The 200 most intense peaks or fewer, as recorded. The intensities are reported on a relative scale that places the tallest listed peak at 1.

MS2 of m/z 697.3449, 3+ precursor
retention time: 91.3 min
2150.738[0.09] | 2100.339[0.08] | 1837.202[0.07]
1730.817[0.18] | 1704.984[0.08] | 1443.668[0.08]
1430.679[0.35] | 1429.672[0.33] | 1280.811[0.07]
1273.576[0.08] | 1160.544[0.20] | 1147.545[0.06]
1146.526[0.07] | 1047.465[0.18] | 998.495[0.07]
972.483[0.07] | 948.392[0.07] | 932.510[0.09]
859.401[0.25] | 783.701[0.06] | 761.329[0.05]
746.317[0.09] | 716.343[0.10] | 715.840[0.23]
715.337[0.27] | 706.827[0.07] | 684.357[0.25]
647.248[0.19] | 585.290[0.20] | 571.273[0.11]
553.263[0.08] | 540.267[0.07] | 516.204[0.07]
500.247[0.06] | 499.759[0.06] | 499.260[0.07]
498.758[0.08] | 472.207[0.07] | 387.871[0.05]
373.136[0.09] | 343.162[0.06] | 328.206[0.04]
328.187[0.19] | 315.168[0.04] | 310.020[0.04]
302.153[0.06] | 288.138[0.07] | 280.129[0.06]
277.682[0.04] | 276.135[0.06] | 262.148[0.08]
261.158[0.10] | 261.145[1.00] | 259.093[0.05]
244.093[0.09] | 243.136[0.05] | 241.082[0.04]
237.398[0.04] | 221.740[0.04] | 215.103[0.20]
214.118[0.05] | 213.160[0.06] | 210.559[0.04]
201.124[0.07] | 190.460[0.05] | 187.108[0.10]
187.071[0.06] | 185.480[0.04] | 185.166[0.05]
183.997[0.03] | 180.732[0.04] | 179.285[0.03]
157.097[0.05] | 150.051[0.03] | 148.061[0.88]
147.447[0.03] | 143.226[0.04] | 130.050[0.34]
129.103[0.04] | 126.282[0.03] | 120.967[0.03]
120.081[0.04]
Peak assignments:
148.061: y1
261.145: y2
157.097: b2
214.118: b3
343.162: b4
472.207: b5
571.273: b6
684.357: b7
1429.672: b13
715.337: b13++
1730.817: b16
130.050: y1-H2O
243.136: y2-H2O
553.263: b6-H2O
706.827: b13-NH3++
129.103: a2
315.168: a4
185.166: VL-CO internal
187.071: GE internal
213.160: VL internal
241.082: EE-H2O internal
244.093: GGE internal
259.093: EE internal
288.138: MGV internal
302.153: IMG internal
373.136: GGEE internal
516.204: REDD internal
262.148: y2 13C
715.840: b13++ 13C
716.343: b13++ 13C2
1430.679: b13 13C
Proposed sequence: VGGEEVLVMREDDIMGVIE
Estimated confidence: 0.99
Modified residues: none | Theoretical neutral mass: 2089.0071 Da | Precursor error: +2.7 ppm | Bond coverage: 10 of 18 | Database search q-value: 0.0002 | Organism: Candidatus Thiodictyon | Measured neutral mass: 2089.013 Da

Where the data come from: Sample from Candidatus Thiodictyon syntrophicum str. Cad16. The sample: strain: Cad16T; genome: GCA_002813775.1; material: cells from in situ dialysis bag culture; medium: autotrophic Pfennig's medium II; setting: Lake Cadagno chemocline, in situ. The proteins were cleaved with trypsin. Spectra were acquired by HCD fragmentation; the instrument was Q Exactive.